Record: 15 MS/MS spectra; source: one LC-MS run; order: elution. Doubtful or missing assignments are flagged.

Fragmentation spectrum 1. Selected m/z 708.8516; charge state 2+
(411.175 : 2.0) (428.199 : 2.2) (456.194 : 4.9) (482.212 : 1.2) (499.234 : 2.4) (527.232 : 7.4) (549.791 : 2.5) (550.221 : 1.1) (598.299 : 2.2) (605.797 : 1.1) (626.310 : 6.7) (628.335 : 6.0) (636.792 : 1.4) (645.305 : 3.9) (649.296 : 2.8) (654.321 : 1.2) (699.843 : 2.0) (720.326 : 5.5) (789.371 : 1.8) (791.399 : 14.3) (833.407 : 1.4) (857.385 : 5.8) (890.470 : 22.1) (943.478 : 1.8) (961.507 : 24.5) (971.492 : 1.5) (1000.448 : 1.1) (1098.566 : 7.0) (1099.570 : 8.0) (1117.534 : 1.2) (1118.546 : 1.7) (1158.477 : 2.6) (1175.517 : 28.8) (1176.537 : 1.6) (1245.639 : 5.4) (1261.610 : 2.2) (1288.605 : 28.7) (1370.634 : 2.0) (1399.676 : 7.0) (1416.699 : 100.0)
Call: unknown

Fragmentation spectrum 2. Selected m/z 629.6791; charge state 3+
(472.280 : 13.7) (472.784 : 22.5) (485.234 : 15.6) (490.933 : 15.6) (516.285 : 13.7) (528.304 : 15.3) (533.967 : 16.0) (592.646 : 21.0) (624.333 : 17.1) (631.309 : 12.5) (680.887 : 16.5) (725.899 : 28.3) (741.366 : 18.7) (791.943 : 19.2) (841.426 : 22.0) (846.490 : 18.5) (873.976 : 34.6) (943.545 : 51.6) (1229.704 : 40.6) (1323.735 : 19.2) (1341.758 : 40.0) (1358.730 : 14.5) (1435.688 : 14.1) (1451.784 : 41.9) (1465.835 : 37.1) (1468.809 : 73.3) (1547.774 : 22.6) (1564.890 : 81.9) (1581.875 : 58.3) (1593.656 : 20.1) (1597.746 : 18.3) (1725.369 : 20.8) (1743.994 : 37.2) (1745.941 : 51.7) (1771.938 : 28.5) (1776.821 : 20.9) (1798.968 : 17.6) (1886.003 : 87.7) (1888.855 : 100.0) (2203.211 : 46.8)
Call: AAYLQE[Dehydrated]TGKPLDETLKK
Reliability: doubtful
Could also be: none close
Fragment assignments: 472.280 is y8++ | 725.899 is y13-H2O++ | 741.366 is b7-H2O | 846.490 is y7 | 943.545 is y8 | 1229.704 is y11 | 1323.735 is y12-NH3 | 1451.784 is y13-NH3 | 1468.809 is y13 | 1581.875 is y14 | 1798.968 is y16-NH3

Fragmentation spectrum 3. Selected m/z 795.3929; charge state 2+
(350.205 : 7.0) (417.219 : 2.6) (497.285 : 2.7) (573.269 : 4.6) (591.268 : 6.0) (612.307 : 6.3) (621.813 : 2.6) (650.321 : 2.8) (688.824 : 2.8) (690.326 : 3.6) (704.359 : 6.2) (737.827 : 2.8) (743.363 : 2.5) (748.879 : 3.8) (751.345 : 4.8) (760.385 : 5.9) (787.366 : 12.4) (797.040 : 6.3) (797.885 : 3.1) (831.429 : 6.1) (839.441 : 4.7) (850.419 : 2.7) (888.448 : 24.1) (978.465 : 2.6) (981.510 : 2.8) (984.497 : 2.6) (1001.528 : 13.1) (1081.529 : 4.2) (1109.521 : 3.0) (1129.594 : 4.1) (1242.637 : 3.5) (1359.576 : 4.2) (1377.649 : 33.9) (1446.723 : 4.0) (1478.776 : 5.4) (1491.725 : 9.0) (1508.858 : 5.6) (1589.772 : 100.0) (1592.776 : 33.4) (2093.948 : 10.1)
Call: VLHFDQVTEN[Deamidated]TTGK
Reliability: tentative
Could also be: none close
Fragment assignments: 497.285 is b4 | 612.307 is b5 | 751.345 is y7 | 839.441 is b7 | 850.419 is y8 | 978.465 is y9 | 1377.649 is y12 | 1589.772 is p

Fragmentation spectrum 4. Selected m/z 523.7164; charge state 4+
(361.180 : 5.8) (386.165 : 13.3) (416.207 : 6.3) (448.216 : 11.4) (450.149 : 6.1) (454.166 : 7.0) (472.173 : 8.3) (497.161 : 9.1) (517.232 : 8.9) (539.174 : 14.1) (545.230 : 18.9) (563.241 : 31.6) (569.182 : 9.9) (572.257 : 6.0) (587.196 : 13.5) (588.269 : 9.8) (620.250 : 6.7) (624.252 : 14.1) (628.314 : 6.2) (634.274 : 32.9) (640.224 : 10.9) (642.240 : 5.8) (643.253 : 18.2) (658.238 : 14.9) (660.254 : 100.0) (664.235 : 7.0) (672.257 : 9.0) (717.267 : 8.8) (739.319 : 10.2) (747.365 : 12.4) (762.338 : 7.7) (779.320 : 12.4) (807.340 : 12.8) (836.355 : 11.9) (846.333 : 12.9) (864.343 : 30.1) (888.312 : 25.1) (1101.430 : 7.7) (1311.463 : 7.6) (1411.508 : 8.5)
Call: GDRSEDFGVNEDLADSDAR plus an aluminium ion in place of three protons (+23.958 Da), site not determined
Reliability: fairly confident
Could also be: none close
Fragment assignments: 361.180 is y3 | 448.216 is y4 | 517.232 is a5 | 545.230 is b5 | 563.241 is y5 | 634.274 is y6 | 642.240 is b6-H2O | 643.253 is y12++ | 660.254 is b6 | 664.235 is b12-H2O++ | 747.365 is y7 | 807.340 is b7 | 836.355 is a8 | 846.333 is b8-H2O | 864.343 is b8

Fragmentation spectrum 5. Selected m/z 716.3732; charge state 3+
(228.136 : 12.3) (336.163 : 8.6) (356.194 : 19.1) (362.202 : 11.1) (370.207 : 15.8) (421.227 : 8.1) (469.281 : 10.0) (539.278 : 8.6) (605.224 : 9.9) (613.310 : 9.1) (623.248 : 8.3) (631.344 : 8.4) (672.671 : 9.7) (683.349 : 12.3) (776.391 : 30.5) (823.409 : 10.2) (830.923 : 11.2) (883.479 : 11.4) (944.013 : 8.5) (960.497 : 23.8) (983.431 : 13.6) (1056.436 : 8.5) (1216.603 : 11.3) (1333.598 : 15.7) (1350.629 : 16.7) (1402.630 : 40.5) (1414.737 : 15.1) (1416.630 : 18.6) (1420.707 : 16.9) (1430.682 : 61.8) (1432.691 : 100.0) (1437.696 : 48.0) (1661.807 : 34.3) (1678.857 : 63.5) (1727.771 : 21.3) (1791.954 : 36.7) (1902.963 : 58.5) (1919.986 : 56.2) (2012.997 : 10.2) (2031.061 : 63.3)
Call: VQQLQISVD[Dehydrated]QHGDNLKNTK
Reliability: doubtful
Could also be: VQQLQISVDQHGD[Dehydrated]NLKNTK (doubtful); VQQLQIS[Dehydrated]VDQHGDNLKNTK (doubtful)
Fragment assignments for the leading candidate: 228.136 is b2 | 356.194 is b3 | 362.202 is y3 | 370.207 is QQL internal | 469.281 is b4 | 830.923 is y15-H2O++ | 960.497 is y17++ | 1420.707 is y13-NH3 | 1430.682 is b13 | 1437.696 is y13 | 1661.807 is y15-NH3 | 1678.857 is y15 | 1791.954 is y16 | 1902.963 is y17-NH3 | 1919.986 is y17 | 2031.061 is y18-NH3

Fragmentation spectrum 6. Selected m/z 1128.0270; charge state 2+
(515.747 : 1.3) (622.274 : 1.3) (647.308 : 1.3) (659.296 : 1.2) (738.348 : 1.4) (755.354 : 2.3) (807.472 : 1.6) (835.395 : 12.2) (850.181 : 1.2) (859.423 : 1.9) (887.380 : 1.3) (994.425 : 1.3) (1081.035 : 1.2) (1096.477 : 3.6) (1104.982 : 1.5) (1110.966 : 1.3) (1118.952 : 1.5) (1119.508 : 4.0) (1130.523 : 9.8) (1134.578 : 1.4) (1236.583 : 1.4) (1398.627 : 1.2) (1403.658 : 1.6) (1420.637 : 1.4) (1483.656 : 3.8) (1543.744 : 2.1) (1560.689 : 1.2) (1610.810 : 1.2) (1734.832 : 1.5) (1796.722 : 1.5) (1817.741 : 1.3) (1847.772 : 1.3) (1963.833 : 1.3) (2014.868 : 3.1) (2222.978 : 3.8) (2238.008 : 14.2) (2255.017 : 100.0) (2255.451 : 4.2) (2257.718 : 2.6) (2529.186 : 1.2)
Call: QLNSESLSQW[Dioxidation]TNPSTM[Oxidation]ANAK
Reliability: doubtful
Could also be: none close
Fragment assignments: 659.296 is b6 | 738.348 is y7 | 755.354 is b7-NH3 | 835.395 is y8 | 859.423 is b8 | 1119.508 is p-NH3++ | 1420.637 is b12 | 1483.656 is y13 | 2255.017 is p

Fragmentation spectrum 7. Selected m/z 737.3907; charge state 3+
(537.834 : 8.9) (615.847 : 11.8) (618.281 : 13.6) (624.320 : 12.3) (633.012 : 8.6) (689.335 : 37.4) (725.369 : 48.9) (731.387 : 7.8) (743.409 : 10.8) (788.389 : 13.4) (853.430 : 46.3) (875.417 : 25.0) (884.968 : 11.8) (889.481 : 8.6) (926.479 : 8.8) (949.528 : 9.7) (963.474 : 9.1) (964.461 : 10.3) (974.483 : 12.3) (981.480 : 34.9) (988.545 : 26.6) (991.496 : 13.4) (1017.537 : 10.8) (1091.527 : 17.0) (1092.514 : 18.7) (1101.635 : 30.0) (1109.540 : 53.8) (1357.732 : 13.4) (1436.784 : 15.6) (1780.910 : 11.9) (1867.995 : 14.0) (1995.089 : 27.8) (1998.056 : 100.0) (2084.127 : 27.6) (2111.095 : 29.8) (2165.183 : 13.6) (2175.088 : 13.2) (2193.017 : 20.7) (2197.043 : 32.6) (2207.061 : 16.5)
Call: VLETKW[Trp->Kynurenin]NLLQQQTTTTSSK
Reliability: doubtful
Could also be: none close
Fragment assignments: 624.320 is y6 | 725.369 is y7 | 731.387 is p-H2O+++ | 743.409 is b12++ | 853.430 is y8 | 926.479 is y16-NH3++ | 963.474 is y9-H2O | 964.461 is y9-NH3 | 981.480 is y9 | 988.545 is b8 | 1091.527 is y10-H2O | 1092.514 is y10-NH3 | 1101.635 is b9 | 1109.540 is y10 | 1357.732 is b11 | 2111.095 is y18

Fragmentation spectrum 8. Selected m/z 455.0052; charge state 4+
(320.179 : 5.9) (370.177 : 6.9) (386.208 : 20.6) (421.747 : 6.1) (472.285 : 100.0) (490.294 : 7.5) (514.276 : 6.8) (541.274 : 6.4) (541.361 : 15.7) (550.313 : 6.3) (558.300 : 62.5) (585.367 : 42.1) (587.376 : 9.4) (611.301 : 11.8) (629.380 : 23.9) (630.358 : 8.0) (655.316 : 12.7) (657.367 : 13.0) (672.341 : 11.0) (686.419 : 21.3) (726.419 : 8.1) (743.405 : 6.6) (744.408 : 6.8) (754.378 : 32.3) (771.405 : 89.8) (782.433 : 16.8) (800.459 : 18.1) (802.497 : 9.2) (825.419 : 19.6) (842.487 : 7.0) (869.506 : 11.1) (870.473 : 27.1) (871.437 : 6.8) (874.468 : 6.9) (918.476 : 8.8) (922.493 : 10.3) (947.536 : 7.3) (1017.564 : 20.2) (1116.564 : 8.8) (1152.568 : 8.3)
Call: RKGTDVNVFNTILT[Dehydrated]TR
Reliability: tentative
Could also be: RKGTDVNVFNTILTT[Dehydrated]R (tentative)
Fragment assignments for the leading candidate: 320.179 is b6-H2O++ | 386.208 is b7++ | 472.285 is y4 | 541.274 is b5-NH3 | 558.300 is b5 | 585.367 is y5 | 630.358 is y11++ | 657.367 is b6 | 686.419 is y6 | 754.378 is b7-NH3 | 771.405 is b7 | 800.459 is y7 | 842.487 is a8 | 870.473 is b8 | 947.536 is y8 | 1017.564 is b9

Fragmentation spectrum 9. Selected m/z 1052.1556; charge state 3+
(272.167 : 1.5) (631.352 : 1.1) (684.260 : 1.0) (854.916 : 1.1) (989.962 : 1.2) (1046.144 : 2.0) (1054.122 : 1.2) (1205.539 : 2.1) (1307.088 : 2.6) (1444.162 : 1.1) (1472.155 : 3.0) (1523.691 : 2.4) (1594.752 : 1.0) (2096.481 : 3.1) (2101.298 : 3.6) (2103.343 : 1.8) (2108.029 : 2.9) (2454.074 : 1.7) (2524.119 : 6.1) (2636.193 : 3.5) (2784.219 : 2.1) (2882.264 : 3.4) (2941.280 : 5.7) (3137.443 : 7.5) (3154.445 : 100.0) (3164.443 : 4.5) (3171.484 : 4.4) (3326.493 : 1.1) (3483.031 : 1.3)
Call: VLSAM[Oxidation]INSNDDN[Deamidated]GVLAGNWSGTYTGGRDPR
Reliability: tentative
Could also be: none close
Fragment assignments: 272.167 is y2 | 631.352 is b6 | 989.962 is y19++ | 1046.144 is p-H2O+++ | 1205.539 is y23++ | 1523.691 is y14 | 1594.752 is y15 | 2524.119 is y24 | 2784.219 is y26 | 3154.445 is p

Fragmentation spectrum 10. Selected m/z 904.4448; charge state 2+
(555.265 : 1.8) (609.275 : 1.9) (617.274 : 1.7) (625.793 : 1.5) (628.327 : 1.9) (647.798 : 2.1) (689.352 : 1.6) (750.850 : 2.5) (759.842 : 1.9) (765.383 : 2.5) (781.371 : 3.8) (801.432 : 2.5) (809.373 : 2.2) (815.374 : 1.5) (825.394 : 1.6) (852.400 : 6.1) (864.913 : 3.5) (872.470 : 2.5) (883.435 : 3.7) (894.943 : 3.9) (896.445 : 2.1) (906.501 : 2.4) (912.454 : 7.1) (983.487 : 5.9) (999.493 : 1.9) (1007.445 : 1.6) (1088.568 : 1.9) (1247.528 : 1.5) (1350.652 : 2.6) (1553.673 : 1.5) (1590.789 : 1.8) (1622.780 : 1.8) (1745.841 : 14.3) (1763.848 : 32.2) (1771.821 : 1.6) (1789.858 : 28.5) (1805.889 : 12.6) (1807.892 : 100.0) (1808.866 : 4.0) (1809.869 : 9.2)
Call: VSLDVNHFAPDELTVK with an aluminium ion in place of three protons (+23.958 Da); the site is not settled
Reliability: tentative
Could also be: none close
Fragment assignments: 628.327 is b6 | 647.798 is y11++ | 765.383 is b7 | 825.394 is y7 | 912.454 is b8 | 983.487 is b9

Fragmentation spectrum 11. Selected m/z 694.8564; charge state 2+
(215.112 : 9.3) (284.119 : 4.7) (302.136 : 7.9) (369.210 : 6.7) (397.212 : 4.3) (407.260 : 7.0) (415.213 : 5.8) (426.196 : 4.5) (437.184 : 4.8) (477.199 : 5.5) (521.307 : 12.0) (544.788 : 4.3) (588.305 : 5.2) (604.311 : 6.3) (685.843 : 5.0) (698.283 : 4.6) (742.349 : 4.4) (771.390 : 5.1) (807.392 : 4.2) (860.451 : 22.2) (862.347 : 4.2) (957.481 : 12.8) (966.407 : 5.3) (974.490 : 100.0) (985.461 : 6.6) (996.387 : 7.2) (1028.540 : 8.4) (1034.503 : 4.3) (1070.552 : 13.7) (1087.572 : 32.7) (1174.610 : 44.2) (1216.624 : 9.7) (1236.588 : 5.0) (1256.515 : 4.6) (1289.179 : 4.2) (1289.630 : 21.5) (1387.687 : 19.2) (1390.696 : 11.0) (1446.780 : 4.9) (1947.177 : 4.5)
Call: VDSLND[Dehydrated]EINFLK
Reliability: tentative
Could also be: VDSLNDE[Dehydrated]INFLK (doubtful)
Fragment assignments for the leading candidate: 284.119 is b3-H2O | 302.136 is b3 | 397.212 is b4-H2O | 407.260 is y3 | 415.213 is b4 | 521.307 is y4 | 685.843 is p-H2O++ | 860.451 is y7 | 957.481 is y8-NH3 | 974.490 is y8 | 1070.552 is y9-NH3 | 1087.572 is y9 | 1174.610 is y10 | 1289.630 is y11

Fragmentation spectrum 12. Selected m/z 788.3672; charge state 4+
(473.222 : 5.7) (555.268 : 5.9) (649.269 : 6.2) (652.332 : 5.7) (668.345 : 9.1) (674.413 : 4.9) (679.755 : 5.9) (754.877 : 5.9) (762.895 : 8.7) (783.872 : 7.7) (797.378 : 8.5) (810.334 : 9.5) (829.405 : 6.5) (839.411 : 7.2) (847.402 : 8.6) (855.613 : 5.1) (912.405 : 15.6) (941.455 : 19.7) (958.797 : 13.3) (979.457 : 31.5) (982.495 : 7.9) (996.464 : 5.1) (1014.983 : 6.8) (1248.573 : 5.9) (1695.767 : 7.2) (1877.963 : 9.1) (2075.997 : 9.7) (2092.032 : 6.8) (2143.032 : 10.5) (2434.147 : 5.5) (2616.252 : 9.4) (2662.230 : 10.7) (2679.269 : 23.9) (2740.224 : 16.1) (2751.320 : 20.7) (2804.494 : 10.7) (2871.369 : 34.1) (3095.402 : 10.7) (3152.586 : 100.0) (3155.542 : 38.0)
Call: DVDAAYMNKVELEAKVDALM[Dioxidation]DEINFM[Oxidation]K
Reliability: doubtful
Could also be: none close
Fragment assignments: 555.268 is y4 | 668.345 is y5 | 783.872 is p-H2O++++ | 797.378 is y6 | 839.411 is b15++ | 912.405 is y7 | 979.457 is y25+++ | 2075.997 is b19 | 2143.032 is y18 | 2662.230 is y22-NH3 | 2679.269 is y22

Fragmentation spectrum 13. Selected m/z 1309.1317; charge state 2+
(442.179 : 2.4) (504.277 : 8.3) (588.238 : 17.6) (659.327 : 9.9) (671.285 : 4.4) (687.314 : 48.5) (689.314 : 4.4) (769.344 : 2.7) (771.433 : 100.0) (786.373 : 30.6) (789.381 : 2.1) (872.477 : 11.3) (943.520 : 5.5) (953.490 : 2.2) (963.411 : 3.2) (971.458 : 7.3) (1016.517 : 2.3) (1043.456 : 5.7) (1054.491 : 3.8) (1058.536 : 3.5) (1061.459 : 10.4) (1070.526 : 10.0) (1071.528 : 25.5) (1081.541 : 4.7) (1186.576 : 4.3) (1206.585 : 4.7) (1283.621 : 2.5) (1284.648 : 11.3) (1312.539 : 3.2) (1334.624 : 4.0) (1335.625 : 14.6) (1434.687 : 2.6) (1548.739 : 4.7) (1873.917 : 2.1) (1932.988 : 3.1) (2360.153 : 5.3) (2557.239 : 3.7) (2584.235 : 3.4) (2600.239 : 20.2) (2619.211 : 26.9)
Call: [Glu->pyro-Glu]-EFSNQVVGQVNVEM[Oxidation]DATPGIDLTR
Reliability: tentative
Could also be: none close
Fragment assignments: 442.179 is b4-H2O | 504.277 is y4 | 588.238 is b5 | 687.314 is b6 | 769.344 is b7-NH3 | 771.433 is y7 | 786.373 is b7 | 872.477 is y8 | 943.520 is y9 | 971.458 is b9 | 1058.536 is y10 | 1070.526 is b10 | 1283.621 is b12 | 1334.624 is y12

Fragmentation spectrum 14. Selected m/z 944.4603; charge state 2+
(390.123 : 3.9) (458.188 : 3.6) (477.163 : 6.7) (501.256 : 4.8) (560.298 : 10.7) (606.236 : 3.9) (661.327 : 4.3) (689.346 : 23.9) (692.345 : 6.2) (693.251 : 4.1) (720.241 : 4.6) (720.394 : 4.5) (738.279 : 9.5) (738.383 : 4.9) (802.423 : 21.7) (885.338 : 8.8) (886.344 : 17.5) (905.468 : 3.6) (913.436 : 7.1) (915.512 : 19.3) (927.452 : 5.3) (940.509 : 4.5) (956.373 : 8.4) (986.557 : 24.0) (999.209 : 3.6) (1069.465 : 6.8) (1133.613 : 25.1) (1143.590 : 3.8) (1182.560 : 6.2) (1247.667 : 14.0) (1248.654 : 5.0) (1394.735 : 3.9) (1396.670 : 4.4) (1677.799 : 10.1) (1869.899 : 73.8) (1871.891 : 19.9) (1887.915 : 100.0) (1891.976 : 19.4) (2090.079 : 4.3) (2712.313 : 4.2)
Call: QYN[Deamidated]SFNFALLEDVQAK
Reliability: confident
Could also be: none close
Fragment assignments: 390.123 is b3-NH3 | 477.163 is b4-NH3 | 560.298 is y5 | 689.346 is y6 | 738.279 is b6-NH3 | 802.423 is y7 | 885.338 is b7-NH3 | 915.512 is y8 | 956.373 is b8-NH3 | 986.557 is y9 | 1069.465 is b9-NH3 | 1133.613 is y10 | 1182.560 is b10-NH3 | 1247.667 is y11 | 1394.735 is y12 | 1887.915 is p

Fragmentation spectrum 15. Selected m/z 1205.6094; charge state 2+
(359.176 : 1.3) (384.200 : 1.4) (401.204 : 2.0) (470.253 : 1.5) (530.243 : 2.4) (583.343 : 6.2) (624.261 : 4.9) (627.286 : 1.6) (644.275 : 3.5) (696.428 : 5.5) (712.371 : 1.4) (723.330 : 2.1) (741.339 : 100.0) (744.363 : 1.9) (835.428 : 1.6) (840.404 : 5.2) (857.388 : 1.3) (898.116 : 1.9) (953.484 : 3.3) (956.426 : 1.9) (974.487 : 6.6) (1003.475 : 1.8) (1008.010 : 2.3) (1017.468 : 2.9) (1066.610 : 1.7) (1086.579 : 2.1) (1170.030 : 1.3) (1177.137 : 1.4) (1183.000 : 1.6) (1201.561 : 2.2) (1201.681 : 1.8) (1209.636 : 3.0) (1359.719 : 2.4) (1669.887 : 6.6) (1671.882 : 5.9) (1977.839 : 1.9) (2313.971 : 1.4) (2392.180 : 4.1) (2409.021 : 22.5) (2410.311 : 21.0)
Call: LDQILLN[Deamidated]GNNITM[Oxidation]LVPGGEGPEV
Reliability: leaning
Could also be: LDQILLNGN[Deamidated]NITM[Oxidation]LVPGGEGPEV (doubtful); LDQILLNGNN[Deamidated]ITM[Oxidation]LVPGGEGPEV (doubtful)
Fragment assignments for the leading candidate: 401.204 is y4 | 470.253 is b4 | 530.243 is y5 | 583.343 is b5 | 644.275 is y7 | 696.428 is b6 | 723.330 is y8-H2O | 741.339 is y8 | 840.404 is y9 | 953.484 is y10 | 1201.561 is y12 | 1209.636 is b11 | 1669.887 is b15

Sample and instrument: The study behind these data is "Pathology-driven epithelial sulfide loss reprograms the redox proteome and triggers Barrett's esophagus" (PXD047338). Material from Homo sapiens was analysed. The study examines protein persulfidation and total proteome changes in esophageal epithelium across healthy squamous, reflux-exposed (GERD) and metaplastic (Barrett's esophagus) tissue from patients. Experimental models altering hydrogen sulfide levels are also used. Biopsies lysed in HEN buffer with NBF-Cl; persulfidated proteins enriched (dimedone-based switch) or total proteome after methanol/chloroform precipitation; trypsin digestion, HLB desalting; nanoLC C18 gradient, timsTOF Pro 2 PASEF DDA; PEAKS Online. Conditions of this sample: material: esophageal biopsy. Digestion: trypsin. Measurements were performed with timsTOF Pro 2 as the instrument.